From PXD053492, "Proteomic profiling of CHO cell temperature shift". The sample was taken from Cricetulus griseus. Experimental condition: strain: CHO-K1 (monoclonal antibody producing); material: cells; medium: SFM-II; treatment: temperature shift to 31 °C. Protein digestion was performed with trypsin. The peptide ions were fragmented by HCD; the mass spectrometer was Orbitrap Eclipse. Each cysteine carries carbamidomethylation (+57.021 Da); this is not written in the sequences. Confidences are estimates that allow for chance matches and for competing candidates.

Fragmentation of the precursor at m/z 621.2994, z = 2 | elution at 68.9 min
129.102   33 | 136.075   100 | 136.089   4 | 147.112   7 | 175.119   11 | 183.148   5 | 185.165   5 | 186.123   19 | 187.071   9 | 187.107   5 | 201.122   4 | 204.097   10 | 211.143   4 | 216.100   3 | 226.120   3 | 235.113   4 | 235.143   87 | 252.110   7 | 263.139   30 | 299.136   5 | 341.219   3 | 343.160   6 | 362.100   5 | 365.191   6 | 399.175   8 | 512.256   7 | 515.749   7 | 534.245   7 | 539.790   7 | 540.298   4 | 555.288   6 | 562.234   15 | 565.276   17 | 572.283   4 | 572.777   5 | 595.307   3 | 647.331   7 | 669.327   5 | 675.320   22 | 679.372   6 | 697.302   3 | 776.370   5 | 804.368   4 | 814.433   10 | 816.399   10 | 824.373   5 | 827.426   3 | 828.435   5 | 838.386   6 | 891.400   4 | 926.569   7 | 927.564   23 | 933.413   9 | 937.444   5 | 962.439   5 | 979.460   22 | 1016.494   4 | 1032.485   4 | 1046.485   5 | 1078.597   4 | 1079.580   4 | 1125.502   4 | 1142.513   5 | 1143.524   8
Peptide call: VYYFNHITNA
P(correct): 99%
Elemental formula: C59H80N14O16
Monoisotopic mass: 1240.5877 Da
Share of listed intensity explained: 49%
Bonds covered: 8 of 9
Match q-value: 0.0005
Specificity: one end was not made by the enzyme
Order taken from the database: N9-A10
Peaks accounted for:
mz,ion
136.08,imm. Y
187.07,y2-NH3
204.10,y2
235.14,a2
252.11,NH internal
263.14,b2
365.19,NHI internal
399.18,FNH internal
512.26,FNHI internal
555.29,y5
669.33,y6
816.40,y7
824.37,b6
937.44,b7
962.44,y8-NH3
979.46,y8
1125.50,y9-NH3
1142.51,y9